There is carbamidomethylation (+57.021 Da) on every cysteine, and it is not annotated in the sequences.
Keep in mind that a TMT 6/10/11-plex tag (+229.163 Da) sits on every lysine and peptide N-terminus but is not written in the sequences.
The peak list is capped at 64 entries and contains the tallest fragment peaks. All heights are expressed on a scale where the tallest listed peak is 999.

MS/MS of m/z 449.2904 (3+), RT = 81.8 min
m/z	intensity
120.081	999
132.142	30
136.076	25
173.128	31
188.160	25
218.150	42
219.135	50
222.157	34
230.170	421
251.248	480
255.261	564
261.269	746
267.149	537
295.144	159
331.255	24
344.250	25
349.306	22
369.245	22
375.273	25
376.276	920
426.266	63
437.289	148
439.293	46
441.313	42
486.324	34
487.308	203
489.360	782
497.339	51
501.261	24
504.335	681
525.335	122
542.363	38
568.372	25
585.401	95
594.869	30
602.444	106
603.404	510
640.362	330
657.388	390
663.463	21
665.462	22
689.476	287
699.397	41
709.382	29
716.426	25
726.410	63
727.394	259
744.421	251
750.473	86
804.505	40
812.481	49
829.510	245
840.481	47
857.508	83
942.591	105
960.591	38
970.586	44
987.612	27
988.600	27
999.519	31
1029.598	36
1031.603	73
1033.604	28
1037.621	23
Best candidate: RGVDSILK (confidence 0.99)
Modified residues: only the fixed ones; Chemical formula: C54[13C]8H110N14[15N]2O16; Calculated mass: 1344.8495 Da; Error: -0.1 ppm; Explained intensity: 43%; Bonds covered: 6 of 7; Observed mass: 1344.849 Da
Annotation: {"230.170": "tag ion", "376.276": "y1", "426.266": "b2-NH3", "489.360": "y2", "525.335": "b3-NH3", "542.363": "b3", "602.444": "y3", "640.362": "b4-NH3", "657.388": "b4", "689.476": "y4", "716.426": "a5", "726.410": "b5-H2O", "727.394": "b5-NH3", "744.421": "b5", "804.505": "y5", "829.510": "a6", "840.481": "b6-NH3", "857.508": "b6", "942.591": "y7-H2O", "960.591": "y7", "970.586": "b7"}

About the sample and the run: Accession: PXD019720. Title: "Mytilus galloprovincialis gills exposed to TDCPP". The sample analysed here came from Mytilus galloprovincialis. Recorded for this sample: run type: fraction series; material: gills; mixed conditions: control, solvent control (acetone) and TDCPP 10 µg/L at 7 and 28 days; extract: high pH reversed-phase peptide fraction; fraction: fraction 6. Protein cleavage by trypsin. Source instrument: LTQ Orbitrap Elite.